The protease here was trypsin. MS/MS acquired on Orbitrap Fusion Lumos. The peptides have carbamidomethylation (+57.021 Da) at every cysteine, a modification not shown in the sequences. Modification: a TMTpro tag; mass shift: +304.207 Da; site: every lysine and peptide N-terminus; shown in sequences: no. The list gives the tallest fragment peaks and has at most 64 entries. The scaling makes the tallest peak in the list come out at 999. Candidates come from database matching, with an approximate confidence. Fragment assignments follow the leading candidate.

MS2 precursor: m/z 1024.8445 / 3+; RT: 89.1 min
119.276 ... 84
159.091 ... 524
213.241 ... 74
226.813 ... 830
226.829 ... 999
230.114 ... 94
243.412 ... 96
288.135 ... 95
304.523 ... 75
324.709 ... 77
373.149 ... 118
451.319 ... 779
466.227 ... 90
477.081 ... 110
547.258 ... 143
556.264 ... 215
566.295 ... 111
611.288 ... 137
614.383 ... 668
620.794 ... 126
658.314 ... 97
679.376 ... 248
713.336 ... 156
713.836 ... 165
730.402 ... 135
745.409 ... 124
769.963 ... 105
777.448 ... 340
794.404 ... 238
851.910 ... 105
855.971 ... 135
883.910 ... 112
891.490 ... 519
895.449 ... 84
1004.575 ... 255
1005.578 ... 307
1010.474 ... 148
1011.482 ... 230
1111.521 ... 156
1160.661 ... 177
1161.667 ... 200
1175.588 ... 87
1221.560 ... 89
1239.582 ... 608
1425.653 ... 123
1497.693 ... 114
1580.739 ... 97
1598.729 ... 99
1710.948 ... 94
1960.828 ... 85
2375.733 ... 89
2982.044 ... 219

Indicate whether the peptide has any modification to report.
Yes. Modification(s): oxidation on M1.

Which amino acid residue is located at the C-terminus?
It is lysine (K).

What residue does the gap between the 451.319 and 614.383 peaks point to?
Gap of 163.064 observed, consistent with residue mass 163.063 for tyrosine (Y).

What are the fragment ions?
mz,ion
451.319,y1 +K
614.383,y2 +Y
777.448,y3 +Y
891.490,y4 +N
1004.575,y5 +L
1160.661,y7 +GV
566.295,b2 +M(+15.99)N
679.376,b3 +I
794.404,b4 +D
895.449,b5 +T
1010.474,b6 +D
1111.521,b7 +T
1239.582,b8 +Q
1425.653,b9 +W
730.402,b4-64
1175.588,b8-64
1221.560,b8-18
230.114,TQ internal
288.135,TW internal
373.149,WEG internal
159.091,imm(W)
1005.578,y5 isotope
1161.667,y7 isotope

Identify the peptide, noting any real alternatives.
M(+15.99)NIDTDTQWATWEGVLNYYK - 0.99

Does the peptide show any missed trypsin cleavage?
It has none.

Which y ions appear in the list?
y1, y2, y3, y4, y5 and y7.

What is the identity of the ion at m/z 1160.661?
Peak at m/z 1160.661, assigned y7: the last 7 residues (GVLNYYK), charge 1+.

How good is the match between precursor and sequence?
The calculated m/z comes out at 1024.8471, for an error of -2.6 ppm.